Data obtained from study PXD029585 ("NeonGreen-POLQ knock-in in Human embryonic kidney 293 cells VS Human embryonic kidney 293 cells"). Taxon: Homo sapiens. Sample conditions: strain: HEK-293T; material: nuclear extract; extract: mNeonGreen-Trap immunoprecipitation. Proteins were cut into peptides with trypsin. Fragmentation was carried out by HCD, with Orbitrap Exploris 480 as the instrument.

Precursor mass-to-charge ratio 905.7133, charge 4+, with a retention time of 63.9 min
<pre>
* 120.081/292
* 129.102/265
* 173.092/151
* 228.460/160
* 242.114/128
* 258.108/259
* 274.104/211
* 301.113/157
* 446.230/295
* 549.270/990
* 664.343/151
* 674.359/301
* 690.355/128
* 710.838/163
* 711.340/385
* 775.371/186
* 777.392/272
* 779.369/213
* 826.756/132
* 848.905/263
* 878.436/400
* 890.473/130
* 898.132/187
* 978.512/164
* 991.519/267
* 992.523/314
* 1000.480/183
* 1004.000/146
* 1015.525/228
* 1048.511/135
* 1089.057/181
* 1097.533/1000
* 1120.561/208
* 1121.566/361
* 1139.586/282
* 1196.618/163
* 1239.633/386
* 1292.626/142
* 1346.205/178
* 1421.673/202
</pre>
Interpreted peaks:
  674.36 y7
  1000.48 y10 +PND
  1097.53 y11 +P
  549.27 y11^2
  1004.00 y20^2
  1089.06 y22^2 +GL
  1139.59 y23^2 +T
  1239.63 y25^2 +SL
  826.76 y25^3
  1346.21 y27^2 +NV
  978.51 y29^3 +EI
  173.09 b2 +AT
  242.11 b3-18
  258.11 internal-QE
  274.10 internal-SEG
Candidate sequences:
  ATSEGIQEINVSLTGLGHSTGTLQKPPNDGGITGNR: 0.90
Modifications: none | Calculated monoisotopic mass: 3618.8238 Da | Mass error: +0.1 ppm | Observed mass: 3618.824 Da | Residues whose order the peaks leave open: A1-T2, S3-Q7, E8-I9, N10-V11, S12-L13, G15-L16, G17-K25, P27-D29, G30-R36